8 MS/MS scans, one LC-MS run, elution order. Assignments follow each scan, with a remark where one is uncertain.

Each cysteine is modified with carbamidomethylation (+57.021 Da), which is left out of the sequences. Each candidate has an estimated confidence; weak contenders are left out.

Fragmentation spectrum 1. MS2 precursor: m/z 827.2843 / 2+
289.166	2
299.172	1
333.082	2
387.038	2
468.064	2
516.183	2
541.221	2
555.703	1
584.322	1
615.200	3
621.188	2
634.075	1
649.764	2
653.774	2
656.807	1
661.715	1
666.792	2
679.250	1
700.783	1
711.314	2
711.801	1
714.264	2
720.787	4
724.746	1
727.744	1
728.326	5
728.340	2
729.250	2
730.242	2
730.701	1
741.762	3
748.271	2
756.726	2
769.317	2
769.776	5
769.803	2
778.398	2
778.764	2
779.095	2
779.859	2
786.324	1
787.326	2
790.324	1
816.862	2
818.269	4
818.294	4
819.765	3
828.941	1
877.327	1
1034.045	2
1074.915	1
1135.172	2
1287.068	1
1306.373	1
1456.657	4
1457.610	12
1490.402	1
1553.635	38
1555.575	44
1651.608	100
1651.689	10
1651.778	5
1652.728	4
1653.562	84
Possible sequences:
  DGYGGSRDS[Phospho]YSS[Phospho]SR (very weak, 10%)
  DGYGGSRDS[Phospho]YSSS[Phospho]R (very weak, 10%)
  DGYGGSRDS[Phospho]Y[Phospho]SSSR (very weak, 5%)
  DGYGGSRDS[Phospho]YS[Phospho]SSR (very weak, 5%)
The peaks do not settle the modification site.
Annotation, taking the likeliest candidate: y4 516.183, y5 679.250, y13-H3PO4++ 720.787, y6-H3PO4 748.271, y13++ 769.776, b8-H2O 790.324, precursor-H2O++ 818.269, b9-H3PO4 877.327, precursor 1653.562

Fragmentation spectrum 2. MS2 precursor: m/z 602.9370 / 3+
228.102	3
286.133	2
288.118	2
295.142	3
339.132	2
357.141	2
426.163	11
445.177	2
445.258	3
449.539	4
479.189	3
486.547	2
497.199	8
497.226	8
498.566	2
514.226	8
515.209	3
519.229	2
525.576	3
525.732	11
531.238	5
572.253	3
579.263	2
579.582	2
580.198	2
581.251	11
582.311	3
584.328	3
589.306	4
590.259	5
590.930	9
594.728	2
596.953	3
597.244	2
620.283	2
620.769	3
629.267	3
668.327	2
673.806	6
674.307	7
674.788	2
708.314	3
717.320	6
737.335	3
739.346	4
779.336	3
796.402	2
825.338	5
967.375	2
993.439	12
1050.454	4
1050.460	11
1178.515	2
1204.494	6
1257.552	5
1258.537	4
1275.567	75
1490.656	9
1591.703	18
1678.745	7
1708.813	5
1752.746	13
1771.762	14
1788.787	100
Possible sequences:
  QSTGSAPQGPAY[Phospho]HGVNR (very strong, 99%)
Modifications: phosphorylation on Y12 | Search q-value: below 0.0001
Annotation: b4-NH3 357.141, y4 445.258, y8++ 497.226, b6-H2O 514.226, b6-NH3 515.209, y9++ 525.732, y15+++ 531.238, y10-NH3++ 581.251, y5 582.311, y12++ 673.806, y12++ isotope 674.307, y13-H2O++ 708.314, y13++ 717.320, b8-H2O 739.346, y6 825.338, y8 993.439, y9 1050.454, y10 1178.515, y11-NH3 1258.537, y11 1275.567, y14 1490.656, y15 1591.703, y16 1678.745

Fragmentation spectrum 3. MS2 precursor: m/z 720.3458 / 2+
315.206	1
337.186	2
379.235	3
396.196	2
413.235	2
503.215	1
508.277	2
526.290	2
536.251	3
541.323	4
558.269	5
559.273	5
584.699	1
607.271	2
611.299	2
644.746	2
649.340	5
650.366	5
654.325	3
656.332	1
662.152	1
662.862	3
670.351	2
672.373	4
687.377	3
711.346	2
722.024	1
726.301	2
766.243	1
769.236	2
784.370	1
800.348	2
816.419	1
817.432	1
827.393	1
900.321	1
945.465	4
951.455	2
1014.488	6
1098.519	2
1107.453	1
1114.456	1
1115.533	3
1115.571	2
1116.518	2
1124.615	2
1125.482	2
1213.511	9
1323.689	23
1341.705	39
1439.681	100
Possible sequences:
  LITS[Phospho]EEERSPAK (moderate, 70%)
  LIT[Phospho]SEEERSPAK (very weak, 25%)
The peaks do not settle the modification site.
Annotation, taking the likeliest candidate: y3 315.206, b5-H3PO4 526.290, y10-H3PO4++ 558.269, y10++ 607.271, y6-NH3 670.351, y6 687.377, precursor-H2O++ 711.346, b7-H3PO4 784.370, y7 816.419, y8 945.465, y9-H3PO4 1014.488, b9-H2O 1107.453, y10-H3PO4 1115.533, b9 1125.482, y10 1213.511, precursor 1439.681

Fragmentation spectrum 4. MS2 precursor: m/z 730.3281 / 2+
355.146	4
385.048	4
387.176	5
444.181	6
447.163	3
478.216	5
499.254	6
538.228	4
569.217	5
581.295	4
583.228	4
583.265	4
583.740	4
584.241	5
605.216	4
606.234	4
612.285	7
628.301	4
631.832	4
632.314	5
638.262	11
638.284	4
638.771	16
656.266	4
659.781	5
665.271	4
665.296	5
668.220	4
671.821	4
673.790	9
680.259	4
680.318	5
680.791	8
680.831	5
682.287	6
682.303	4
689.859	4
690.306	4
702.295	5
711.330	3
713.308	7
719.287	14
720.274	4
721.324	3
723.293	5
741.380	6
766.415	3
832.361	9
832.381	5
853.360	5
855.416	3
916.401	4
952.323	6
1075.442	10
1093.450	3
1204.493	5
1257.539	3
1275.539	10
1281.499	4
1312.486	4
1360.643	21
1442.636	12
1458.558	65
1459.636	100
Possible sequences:
  IAAENELNQSY[Phospho]K (moderate, 75%)
  IAAENELNQS[Phospho]YK (very weak, 20%)
The peaks do not settle the modification site.
Annotation, taking the likeliest candidate: b5 499.254, y8++ 538.228, b6 628.301, y10++ 638.262, y11-NH3++ 665.271, y11++ 673.790, y5 719.287, precursor-H2O++ 721.324, b7 741.380, y6 832.361, b8 855.416, y8 1075.442, y9 1204.493, y10-H2O 1257.539, y10 1275.539

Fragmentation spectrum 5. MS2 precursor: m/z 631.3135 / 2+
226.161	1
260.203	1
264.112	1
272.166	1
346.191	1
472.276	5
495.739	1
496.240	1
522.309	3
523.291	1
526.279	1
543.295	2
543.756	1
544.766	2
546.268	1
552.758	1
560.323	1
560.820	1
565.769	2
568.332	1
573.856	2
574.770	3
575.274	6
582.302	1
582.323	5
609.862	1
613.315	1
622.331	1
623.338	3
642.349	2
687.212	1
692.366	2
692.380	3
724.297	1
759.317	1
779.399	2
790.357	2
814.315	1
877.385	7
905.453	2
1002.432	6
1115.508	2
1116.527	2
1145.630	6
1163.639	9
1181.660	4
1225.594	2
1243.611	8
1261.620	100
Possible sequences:
  IGTLHTS[Phospho]PDLK (moderate, 70%)
  IGTLHT[Phospho]SPDLK (very weak, 30%)
The peaks do not settle the modification site.
Annotation, taking the likeliest candidate: y4 472.276, y8++ 495.739, y8++ isotope 496.240, b5 522.309, y9++ 546.268, y10-H2O++ 565.769, y10++ 574.770, precursor-H3PO4++ 582.323, y6-H3PO4 642.349, b7-H3PO4 692.366, y7-H3PO4 779.399, b7 790.357, y7 877.385, b9 1002.432, b10 1115.508, precursor 1261.620

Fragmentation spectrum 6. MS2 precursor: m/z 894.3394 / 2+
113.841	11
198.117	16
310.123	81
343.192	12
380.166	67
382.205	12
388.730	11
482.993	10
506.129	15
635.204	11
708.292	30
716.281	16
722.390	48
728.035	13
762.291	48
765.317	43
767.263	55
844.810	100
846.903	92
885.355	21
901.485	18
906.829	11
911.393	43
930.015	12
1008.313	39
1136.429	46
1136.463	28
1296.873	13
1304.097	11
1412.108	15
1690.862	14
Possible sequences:
  FCNTEDEETMY[Phospho]LR (weak, 50%)
  FCNTEDEET[Phospho]MYLR (very weak, 5%)
The peaks do not settle the modification site.
Annotation, taking the likeliest candidate: b5-NH3 635.204, b6 767.263, b8-NH3 1008.313, y8 1136.429

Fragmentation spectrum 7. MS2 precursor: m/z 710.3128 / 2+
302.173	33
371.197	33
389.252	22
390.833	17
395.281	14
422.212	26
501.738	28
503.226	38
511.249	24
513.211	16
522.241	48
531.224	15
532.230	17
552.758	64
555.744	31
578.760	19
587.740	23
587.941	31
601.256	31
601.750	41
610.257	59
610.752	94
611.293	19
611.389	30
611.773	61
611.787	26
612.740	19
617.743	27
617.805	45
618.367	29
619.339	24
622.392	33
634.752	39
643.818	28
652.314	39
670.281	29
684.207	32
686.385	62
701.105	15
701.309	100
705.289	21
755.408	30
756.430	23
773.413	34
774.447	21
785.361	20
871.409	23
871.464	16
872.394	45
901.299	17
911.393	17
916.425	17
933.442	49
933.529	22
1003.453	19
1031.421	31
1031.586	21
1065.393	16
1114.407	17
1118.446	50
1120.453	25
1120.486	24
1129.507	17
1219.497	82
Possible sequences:
  SLTSCSS[Phospho]DITLR (strong, 85%)
  SLTSCSSDIT[Phospho]LR (very weak, 5%)
  SLTSCS[Phospho]SDITLR (very weak, 5%)
The peaks do not settle the modification site.
Modifications: phosphorylation on S7
Annotation, taking the likeliest candidate: b3 302.173, b4-H2O 371.197, y3 389.252, b5-H2O 531.224, y10-H2O++ 601.256, y10-NH3++ 601.750, y10++ 610.257, y11-H3PO4++ 617.805, y6-H3PO4 686.385, precursor-H2O++ 701.309, b7-H3PO4 705.289, y7-H3PO4 773.413, y7 871.409, y8-H3PO4 933.442, y8 1031.421, b10-H2O 1114.407, y9 1118.446, y10 1219.497

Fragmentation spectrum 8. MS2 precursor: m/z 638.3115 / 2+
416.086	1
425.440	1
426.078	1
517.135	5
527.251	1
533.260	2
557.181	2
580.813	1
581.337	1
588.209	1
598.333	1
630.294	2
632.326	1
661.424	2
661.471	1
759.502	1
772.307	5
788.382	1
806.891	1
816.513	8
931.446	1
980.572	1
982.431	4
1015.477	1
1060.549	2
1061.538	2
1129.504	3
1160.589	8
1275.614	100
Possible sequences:
  DTY[Phospho]GVRPLFK (strong, 95%)
  DT[Phospho]YGVRPLFK (very weak, 5%)
The peaks do not settle the modification site.
Modifications: phosphorylation on Y3
Annotation, taking the likeliest candidate: b4 517.135, b6 772.307, y7 816.513, b9 1129.504, y9 1160.589, precursor 1275.614

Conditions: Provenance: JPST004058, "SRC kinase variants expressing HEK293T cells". Source organism: Homo sapiens. HEK293T cells expressing GFP-fused SRC kinase domain variants were compared with GFP-only control cells. Phosphopeptides were enriched and analysed by phosphoproteomics to study the effects of the variants. Experimental condition: strain: HEK293T; material: cell lysate; extract: TiO2 phosphopeptide enrichment. Digestion: trypsin.